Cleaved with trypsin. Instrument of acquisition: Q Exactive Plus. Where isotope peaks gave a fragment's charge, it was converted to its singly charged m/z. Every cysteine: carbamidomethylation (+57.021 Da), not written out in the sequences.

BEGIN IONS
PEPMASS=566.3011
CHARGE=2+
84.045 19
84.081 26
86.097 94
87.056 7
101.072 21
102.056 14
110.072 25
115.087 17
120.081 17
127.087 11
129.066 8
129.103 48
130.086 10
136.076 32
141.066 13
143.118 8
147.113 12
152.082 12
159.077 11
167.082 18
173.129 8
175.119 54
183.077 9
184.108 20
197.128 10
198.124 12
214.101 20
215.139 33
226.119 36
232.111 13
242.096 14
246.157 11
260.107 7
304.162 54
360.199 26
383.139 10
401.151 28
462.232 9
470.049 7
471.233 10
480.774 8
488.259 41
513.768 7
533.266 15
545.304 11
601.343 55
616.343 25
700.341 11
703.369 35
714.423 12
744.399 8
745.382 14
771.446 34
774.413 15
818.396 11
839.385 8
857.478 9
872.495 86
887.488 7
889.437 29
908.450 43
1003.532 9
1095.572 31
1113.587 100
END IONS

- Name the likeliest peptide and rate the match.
  QMTGLLQGQR - almost certain, 99%

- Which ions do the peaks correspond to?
  86.097 → imm(L/I)
872.495 → y8
601.343 → y5
175.119 → y1
488.259 → y4
771.446 → y7
401.151 → b4-NH3
360.199 → y3
101.072 → a1
84.045 → imm(Q-NH3)
242.096 → b2-H2O
232.111 → a2
714.423 → y6
471.233 → y4-NH3
1003.532 → y9
260.107 → b2

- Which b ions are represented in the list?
  b2.

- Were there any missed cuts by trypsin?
  There are none.